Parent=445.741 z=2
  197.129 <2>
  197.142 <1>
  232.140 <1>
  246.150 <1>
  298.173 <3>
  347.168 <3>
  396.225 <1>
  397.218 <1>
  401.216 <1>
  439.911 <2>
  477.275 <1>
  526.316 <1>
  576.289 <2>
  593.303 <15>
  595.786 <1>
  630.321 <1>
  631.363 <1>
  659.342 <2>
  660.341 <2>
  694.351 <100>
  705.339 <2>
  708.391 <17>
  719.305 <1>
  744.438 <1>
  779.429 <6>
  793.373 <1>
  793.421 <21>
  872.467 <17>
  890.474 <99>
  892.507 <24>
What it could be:
1. PVTFVDGR (firm, 98%)
Bonds covered: 5 of 7
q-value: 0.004
Annotated peaks: b2 = 197.129, y2 = 232.140, b3 = 298.173, y3 = 347.168, y7^2 = 397.218, y5 = 593.303, b6 = 659.342, y6 = 694.351, y7 = 793.421, precursor = 890.474

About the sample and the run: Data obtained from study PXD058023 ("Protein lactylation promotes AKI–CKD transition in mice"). The analysed material came from Mus musculus. The digesting enzyme was trypsin. The peptides were measured on timsTOF Pro. Charge deconvolution was applied to those fragments whose charge was readable.